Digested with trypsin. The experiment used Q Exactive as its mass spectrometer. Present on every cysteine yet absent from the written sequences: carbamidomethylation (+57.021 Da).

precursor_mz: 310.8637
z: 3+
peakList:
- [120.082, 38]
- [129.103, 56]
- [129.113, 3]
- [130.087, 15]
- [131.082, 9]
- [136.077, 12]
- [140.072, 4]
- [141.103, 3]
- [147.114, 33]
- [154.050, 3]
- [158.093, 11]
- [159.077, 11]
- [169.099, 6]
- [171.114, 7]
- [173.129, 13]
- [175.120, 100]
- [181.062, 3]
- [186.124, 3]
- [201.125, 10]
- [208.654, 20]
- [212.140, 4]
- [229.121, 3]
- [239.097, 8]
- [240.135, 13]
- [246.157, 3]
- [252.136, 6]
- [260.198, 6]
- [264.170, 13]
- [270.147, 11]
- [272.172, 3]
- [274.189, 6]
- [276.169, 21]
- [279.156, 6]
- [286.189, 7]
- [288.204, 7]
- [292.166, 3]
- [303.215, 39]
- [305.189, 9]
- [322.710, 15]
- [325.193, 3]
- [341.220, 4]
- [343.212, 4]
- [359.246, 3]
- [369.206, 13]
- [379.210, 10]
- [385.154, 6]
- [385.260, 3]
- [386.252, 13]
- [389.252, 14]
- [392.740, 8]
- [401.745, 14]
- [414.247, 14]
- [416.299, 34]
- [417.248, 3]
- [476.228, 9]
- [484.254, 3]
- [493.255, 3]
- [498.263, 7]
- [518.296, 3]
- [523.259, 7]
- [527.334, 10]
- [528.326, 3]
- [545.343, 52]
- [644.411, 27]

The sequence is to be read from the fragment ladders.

Precursor: m/z 310.8637; charge: 3+; neutral mass: 929.569 Da.

y ions, from the C-terminus, starting at water plus a proton (19.018):
y1 175.120: +156.102 = R
y2 303.215: +128.095 = K
y3 416.299: +113.084 = L/I
y4 545.343: +129.044 = E
y5 644.411: +99.068 = V
Remaining mass between the last y ion and MH+: 286.17 = a gap, not read here

That gives [286.17 Da]VELKR; these steps do not settle the rest. Mass does not tell L from I, so L stands for either.

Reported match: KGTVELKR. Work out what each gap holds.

- KGT: calculated 286.164, observed 286.17
Its calculated mass is 929.566 Da, and the precursor gives 929.569.

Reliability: 99%
Fragment annotation:
| m/z | ion |
|---|---|
| 175.120 | y1 |
| 303.215 | y2 |
| 416.299 | y3 |
| 208.654 | y3++ |
| 545.343 | y4 |
| 644.411 | y5 |
| 322.710 | y5++ |
| 401.745 | y7++ |
| 186.124 | b2 |
| 158.093 | y1-NH3 |
| 286.189 | y2-NH3 |
| 527.334 | y4-H2O |
| 264.170 | y4-H2O++ |
| 392.740 | y7-H2O++ |
| 169.099 | b2-NH3 |
| 270.147 | b3-NH3 |
| 498.263 | b5-NH3 |
| 305.189 | parent-NH3+++ |
| 131.082 | int GT-CO |
| 159.077 | int GT |
| 173.129 | int TV-CO |
| 201.125 | int TV |
| 229.121 | int VE |
| 129.113 | immonium R |